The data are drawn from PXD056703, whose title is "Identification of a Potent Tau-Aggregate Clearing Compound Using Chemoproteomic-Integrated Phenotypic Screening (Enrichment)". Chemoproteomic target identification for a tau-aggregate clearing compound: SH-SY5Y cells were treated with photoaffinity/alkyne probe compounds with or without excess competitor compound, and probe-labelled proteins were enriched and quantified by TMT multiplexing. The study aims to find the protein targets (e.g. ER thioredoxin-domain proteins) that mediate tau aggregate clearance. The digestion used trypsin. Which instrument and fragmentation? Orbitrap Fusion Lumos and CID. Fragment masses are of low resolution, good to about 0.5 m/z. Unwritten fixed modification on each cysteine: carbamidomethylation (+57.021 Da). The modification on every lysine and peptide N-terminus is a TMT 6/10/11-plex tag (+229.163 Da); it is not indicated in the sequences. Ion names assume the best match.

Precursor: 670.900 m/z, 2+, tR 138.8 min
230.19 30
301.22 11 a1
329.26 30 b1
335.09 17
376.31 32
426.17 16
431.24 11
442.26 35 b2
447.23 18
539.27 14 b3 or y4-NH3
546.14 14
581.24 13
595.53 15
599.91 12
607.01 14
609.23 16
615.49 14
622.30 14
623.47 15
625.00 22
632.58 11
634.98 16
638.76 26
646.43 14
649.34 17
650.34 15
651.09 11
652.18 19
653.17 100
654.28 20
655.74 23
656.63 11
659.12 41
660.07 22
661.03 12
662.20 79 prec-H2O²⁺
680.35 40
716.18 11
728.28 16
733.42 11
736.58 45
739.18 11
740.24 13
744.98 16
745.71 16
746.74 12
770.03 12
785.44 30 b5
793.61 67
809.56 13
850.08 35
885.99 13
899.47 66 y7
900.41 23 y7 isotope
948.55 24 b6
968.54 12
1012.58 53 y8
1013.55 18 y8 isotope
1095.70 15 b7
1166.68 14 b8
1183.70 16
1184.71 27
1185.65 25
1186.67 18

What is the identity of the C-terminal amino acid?
R, that is, arginine.

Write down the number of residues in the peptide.
A total of 9 residues.

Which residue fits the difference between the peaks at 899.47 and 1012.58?
The spacing of 113.11 matches leucine or isoleucine (L/I), whose residue mass is 113.08.

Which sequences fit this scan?
VLPVFYFAR (0.99)

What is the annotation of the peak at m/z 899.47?
The peak at m/z 899.47 is assigned to y7, which represents the last 7 residues (PVFYFAR), charge 1+.

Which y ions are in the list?
y7 and y8.